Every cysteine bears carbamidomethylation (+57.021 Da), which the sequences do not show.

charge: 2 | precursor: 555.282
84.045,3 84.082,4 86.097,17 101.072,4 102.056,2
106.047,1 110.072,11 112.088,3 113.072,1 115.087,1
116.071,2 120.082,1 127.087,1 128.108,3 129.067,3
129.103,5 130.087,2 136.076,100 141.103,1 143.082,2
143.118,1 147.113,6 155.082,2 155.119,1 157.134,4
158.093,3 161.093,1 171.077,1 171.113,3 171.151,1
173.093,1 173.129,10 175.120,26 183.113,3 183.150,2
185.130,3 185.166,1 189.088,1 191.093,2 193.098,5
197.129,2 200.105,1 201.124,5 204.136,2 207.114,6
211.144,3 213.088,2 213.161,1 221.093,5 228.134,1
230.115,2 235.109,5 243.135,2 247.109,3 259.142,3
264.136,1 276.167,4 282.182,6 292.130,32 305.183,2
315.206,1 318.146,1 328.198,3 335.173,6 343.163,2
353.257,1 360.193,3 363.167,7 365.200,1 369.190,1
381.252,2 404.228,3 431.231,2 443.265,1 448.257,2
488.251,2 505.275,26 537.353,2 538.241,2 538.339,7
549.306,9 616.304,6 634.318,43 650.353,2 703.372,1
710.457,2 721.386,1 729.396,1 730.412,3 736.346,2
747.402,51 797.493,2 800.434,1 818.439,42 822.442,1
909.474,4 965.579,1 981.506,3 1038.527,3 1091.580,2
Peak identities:
y1	175.120
y2	276.167
y3	404.228
y4	505.275
y5	634.318
y6	747.402
y7	818.439
y8	981.506
y9	1038.527
b2	129.067
b3	292.130
b4	363.167
y1-NH3	158.093
y2-NH3	259.142
y4-NH3	488.251
y5-H2O	616.304
y6-H2O	729.396
y6-H2O²⁺	365.200
y7-H2O	800.434
a2	101.072
a3	264.136
a4	335.173
int. AL-CO	157.134
int. AL	185.130
int. GY-CO	193.098
int. YA-CO	207.114
int. GY	221.093
int. TQ	230.115
int. YA	235.109
int. LE	243.135
immonium E-H2O	84.045
immonium L/I	86.097
immonium E	102.056
immonium R-NH3	112.088
immonium Y	136.076
Candidate sequences: {"AGYALETQTR": "high"}
PTMs: none | Molecular formula: C47H76N14O17 | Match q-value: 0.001 | Protein's organism: Streptomyces rimosus | Measured neutral mass: 1108.549 Da

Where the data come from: organism=Streptomyces rimosus subsp. rimosus. Sample details: material: cells. For digestion, trypsin was used. Which instrument? Q Exactive HF. Processing: isotope clusters collapsed and converted to charge 1; other peaks left as measured.